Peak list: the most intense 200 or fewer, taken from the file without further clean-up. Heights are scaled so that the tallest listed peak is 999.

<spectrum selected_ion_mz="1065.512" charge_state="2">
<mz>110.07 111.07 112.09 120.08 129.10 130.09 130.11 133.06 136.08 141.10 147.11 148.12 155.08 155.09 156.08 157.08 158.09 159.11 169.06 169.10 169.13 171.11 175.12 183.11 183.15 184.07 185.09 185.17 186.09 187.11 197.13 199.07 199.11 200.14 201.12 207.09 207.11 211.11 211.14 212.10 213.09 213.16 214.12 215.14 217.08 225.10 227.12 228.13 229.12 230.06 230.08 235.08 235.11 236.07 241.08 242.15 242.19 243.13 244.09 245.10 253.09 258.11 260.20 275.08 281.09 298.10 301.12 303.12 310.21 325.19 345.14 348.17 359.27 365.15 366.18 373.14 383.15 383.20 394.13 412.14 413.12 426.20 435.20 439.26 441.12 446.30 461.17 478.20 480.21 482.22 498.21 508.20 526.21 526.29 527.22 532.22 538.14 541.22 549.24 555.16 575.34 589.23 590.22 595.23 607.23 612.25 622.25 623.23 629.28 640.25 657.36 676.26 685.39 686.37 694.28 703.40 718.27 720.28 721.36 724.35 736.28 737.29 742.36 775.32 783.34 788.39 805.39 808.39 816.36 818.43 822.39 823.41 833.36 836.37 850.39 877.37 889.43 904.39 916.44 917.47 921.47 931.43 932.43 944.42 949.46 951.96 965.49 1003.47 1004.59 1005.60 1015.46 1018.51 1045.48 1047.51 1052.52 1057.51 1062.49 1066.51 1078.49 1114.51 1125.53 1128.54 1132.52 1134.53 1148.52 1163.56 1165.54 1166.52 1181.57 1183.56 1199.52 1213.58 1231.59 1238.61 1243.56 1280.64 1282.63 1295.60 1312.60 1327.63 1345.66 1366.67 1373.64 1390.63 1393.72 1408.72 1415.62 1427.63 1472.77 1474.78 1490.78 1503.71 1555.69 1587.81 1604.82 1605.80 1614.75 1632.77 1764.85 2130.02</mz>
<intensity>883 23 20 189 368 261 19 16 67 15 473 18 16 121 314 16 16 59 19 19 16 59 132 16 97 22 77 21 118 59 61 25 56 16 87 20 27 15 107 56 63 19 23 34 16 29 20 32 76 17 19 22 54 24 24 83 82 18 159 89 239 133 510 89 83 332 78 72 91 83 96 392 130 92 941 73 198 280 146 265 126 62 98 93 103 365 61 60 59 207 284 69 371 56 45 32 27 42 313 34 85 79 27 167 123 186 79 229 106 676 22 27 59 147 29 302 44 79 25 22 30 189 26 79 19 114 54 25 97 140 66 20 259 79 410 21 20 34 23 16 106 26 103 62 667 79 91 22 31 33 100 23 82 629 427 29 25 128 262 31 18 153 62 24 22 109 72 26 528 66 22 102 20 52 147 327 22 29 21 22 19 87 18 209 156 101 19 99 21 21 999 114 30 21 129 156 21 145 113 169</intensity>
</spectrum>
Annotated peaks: 1490.78 y13, 366.18 b3, 110.07 immonium H, 640.25 b5, 949.46 b8, 1181.57 y10, 260.20 y2, 147.11 y1, 1052.52 y9, 850.39 b7, 348.17 b3-H2O, 526.21 b4, 129.10 y1-H2O, 446.30 y4, 298.10 int. HC[+57.0215], 1280.64 y11, 703.40 y6, 498.21 a4, 412.14 int. HC[+57.0215]N, 1078.49 b9, 130.09 y1-NH3, 833.36 b7-NH3, 253.09 int. DH, 623.23 b5-NH3, 120.08 immonium F, 612.25 a5, 2130.02 prec, 244.09 int. DQ, 1393.72 y12, 1605.80 y14 iso1, 686.37 y6-NH3, 258.11 int. QE, 359.27 y3, 1604.82 y14, 413.12 int. DHC[+57.0215], 1764.85 y15, 1163.56 y10-H2O, 211.14 int. PL, 921.47 a8, 932.43 b8-NH3, 1427.63 b12, 183.15 int. PL-CO, 345.14 int. QES, 439.26 int. PLVE, 310.21 int. PLV, 965.49 y8, 275.08 int. C[+57.0215]N, 201.12 a2, 575.34 y5, 325.19 int. NPL, 242.19 y2-H2O, 720.28 b6-NH3, 229.12 b2, 373.14 int. DQE, 1165.54 b10, 508.20 b4-H2O, 822.39 a7, 478.20 int. SFDQ, 685.39 y6-H2O, 159.11 int. SV-CO, 187.11 int. SV, 212.10 int. NP, 526.29 int. PLVES, 235.11 int. SF, 1555.69 b13, 225.10 int. DH-CO, 207.11 int. SF-CO, 1166.52 b10 iso1, 199.07 int. ES-H2O, 111.07 immonium H iso1, 1472.77 y13-H2O, 877.37 b15-H2O^2, 185.17 int. LV-CO, 1312.60 b11, 130.11 y1-H2O iso1, 213.16 int. LV, 169.10 int. SV-H2O, 148.12 y1 iso1, 217.08 int. ES, 211.11 b2-H2O
Peptide call: LDHC[+57.0215]NPLVESFDQESVLK
Match confidence: high
Formula: C92H144N24O32S
Explained intensity: 65%
Bonds covered: 16 of 17
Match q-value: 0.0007
Measured neutral mass: 2129.009 Da

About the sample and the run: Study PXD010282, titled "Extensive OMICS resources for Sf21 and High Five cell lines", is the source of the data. The study covers Spodoptera frugiperda and Trichoplusia ni. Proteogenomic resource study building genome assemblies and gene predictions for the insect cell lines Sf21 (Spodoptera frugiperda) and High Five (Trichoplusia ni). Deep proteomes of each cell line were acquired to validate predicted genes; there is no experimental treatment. The sample: strain: Sf21; material: cells; extract: tryptic peptides, high pH reversed-phase prefractionated; method: MaxQuant Andromeda peak list, HCD FTMS. The enzyme used for digestion was trypsin. Multiply charged fragments may be listed at their singly charged m/z, since the data were charge-deconvoluted.